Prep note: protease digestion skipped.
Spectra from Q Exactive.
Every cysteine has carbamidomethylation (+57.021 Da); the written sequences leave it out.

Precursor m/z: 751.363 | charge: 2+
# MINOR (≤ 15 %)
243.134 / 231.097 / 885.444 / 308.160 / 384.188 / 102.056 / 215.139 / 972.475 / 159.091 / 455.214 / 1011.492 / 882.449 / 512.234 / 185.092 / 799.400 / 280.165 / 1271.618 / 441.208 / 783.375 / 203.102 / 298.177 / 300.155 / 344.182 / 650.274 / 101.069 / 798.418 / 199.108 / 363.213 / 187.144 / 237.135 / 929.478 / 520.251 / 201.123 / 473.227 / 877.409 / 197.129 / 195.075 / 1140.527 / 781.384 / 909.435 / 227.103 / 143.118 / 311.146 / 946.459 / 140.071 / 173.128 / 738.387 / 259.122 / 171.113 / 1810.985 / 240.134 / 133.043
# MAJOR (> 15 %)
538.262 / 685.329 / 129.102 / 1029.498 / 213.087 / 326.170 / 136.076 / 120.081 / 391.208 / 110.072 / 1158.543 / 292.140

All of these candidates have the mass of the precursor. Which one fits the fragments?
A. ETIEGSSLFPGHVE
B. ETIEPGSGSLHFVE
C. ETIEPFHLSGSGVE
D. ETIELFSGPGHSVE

Answer: A, ETIEGSSLFPGHVE.

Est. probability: 99%
What each peak is: a1+ 102.056 | immonium H 110.072 | immonium F 120.081 | internal-SL-CO 173.128 | internal-TI-CO 187.144 | internal-TI-H2O 197.129 | internal-SL 201.123 | a2+ 203.102 | b2-H2O+ 213.087 | internal-TI 215.139 | b2+ 231.097 | internal-HV 237.135 | internal-IE 243.134 | internal-PGH 292.140 | internal-IEG 300.155 | b3-H2O+ 326.170 | b3+ 344.182 | y3+ 384.188 | internal-PGHV 391.208 | y4+ 441.208 | b4-H2O+ 455.214 | b4+ 473.227 | b5-H2O+ 512.234 | y5-H2O+ 520.251 | y5+ 538.262 | y6+ 685.329 | y7+ 798.418 | y8+ 885.444 | b9-H2O+ 946.459 | y9+ 972.475 | y10-H2O+ 1011.492 | y10+ 1029.498 | y11-H2O+ 1140.527 | y11+ 1158.543 | y12+ 1271.618